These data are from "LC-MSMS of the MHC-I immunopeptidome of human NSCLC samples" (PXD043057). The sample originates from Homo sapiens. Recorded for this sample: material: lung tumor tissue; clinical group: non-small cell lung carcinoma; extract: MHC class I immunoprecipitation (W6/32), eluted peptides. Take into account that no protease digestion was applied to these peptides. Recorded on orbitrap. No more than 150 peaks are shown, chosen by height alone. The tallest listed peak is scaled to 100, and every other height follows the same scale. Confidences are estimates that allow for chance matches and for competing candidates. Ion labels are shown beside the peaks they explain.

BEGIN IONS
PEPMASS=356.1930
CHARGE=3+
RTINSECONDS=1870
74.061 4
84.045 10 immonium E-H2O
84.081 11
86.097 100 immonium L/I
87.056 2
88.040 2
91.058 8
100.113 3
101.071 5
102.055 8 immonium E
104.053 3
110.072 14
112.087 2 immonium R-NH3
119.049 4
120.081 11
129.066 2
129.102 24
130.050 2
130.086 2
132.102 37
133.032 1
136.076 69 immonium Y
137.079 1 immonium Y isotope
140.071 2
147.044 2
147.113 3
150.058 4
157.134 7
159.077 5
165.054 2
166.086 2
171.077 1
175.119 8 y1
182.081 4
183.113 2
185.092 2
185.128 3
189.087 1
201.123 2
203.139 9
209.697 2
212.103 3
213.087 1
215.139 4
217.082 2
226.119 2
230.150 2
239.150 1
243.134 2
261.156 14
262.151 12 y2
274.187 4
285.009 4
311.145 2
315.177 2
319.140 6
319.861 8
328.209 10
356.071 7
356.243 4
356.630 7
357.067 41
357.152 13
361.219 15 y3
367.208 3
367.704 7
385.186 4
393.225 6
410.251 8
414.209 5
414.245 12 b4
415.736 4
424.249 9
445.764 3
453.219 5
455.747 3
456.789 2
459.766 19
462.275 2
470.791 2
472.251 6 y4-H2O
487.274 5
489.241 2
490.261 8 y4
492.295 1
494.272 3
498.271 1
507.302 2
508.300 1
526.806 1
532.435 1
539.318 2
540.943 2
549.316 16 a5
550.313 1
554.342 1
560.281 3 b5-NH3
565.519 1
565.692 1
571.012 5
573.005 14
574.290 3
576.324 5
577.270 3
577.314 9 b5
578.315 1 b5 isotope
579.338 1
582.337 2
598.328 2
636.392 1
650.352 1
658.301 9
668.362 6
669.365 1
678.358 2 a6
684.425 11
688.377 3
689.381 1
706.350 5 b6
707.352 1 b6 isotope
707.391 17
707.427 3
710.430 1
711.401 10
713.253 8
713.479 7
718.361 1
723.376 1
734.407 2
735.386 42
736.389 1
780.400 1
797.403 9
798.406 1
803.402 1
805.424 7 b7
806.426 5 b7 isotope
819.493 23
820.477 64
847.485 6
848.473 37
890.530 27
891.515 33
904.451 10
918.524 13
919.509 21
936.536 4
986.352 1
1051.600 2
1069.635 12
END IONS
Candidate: SRLGYEVSR, confident, 99%
Chemical formula: C45H75N15O15
Monoisotopic mass: 1065.5567 Da
Precursor error: +0.4 ppm
Explained intensity: 26%
Cleavages seen: 5 of 8
Protein match: RAB11-binding protein RELCH (RELCH, Q9P260)
Residues: 503-511
Organism: Homo sapiens
Neutral mass: 1065.557 Da
Order taken from the database: S1-G4